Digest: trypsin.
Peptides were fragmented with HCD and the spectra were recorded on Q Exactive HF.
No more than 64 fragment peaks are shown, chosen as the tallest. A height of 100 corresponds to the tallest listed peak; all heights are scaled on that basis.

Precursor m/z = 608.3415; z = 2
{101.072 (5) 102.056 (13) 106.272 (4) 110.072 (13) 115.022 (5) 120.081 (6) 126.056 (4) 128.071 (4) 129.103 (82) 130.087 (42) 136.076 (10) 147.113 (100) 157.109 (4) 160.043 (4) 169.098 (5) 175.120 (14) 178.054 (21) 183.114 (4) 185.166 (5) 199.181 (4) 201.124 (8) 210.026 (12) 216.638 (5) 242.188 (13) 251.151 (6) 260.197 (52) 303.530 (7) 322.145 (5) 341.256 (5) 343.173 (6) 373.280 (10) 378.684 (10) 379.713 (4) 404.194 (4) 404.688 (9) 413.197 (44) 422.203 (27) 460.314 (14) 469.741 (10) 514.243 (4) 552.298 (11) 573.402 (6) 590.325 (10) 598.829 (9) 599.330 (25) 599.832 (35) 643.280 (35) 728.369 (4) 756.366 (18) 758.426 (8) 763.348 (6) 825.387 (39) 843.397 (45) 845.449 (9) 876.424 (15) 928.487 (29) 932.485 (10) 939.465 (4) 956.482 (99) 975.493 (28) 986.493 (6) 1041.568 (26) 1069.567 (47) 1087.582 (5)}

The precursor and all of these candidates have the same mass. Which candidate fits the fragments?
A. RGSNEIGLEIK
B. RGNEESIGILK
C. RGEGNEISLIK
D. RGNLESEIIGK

The answer is RGEGNEISLIK, option C. The counts of b and y ions that match are 4 for A, 7 for B, 15 for C and 2 for D.

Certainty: very high, 99%
Assignments: {"immonium E": 102.056, "y1-H2O": 129.103, "y1-NH3": 130.087, "y1": 147.113, "internal IS-H2O": 183.114, "internal IS": 201.124, "y2-H2O": 242.188, "y2": 260.197, "b6²⁺": 322.145, "b3": 343.173, "y3": 373.280, "b7²⁺": 378.684, "b8-H2O²⁺": 413.197, "b8²⁺": 422.203, "y4": 460.314, "b9-H2O²⁺": 469.741, "b5": 514.243, "y5": 573.402, "precursor-H2O²⁺": 599.330, "precursor-NH3²⁺": 599.832, "b6": 643.280, "a7": 728.369, "b7": 756.366, "b8-H2O": 825.387, "b8": 843.397, "a9": 928.487, "b9-NH3": 939.465, "b9": 956.482, "y10-H2O": 1041.568, "b10": 1069.567}